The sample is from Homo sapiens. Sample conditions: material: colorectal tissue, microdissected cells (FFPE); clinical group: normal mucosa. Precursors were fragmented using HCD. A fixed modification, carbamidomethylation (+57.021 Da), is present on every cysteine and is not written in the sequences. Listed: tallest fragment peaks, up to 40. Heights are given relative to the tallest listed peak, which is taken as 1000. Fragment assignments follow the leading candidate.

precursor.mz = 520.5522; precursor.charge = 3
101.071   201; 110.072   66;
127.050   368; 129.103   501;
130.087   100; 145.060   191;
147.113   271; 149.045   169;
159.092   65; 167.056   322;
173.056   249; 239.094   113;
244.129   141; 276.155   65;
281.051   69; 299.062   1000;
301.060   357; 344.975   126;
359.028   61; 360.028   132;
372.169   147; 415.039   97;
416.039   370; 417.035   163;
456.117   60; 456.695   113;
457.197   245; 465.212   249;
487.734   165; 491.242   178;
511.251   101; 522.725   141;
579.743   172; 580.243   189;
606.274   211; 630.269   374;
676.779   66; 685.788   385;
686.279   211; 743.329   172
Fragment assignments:
101.071 → imm(Q)
110.072 → imm(H)
129.103 → y1-H2O
130.087 → y1-NH3
145.060 → a2
147.113 → y1
159.092 → imm(W)
173.056 → b2
276.155 → y2
372.169 → y6(2+)
456.695 → y7-NH3(2+)
465.212 → y7(2+)
491.242 → y4
522.725 → y8(2+)
579.743 → y9(2+)
580.243 → y9(2+) isotope
606.274 → y5
630.269 → y10(2+)
685.788 → y11-NH3(2+)
743.329 → y6
Interpretation: GDQTNDWHDSQEK [very high, 99%]
Formula: C63H90N20O27; Matched intensity: 48%; Bonds covered: 10 of 12; Protein: IgGFc-binding protein (FCGBP, Q9Y6R7); Protein's organism: Homo sapiens; Precursor neutral mass: 1558.635 Da; Order not fixed by the main ion series: G1-D2, S10-Q11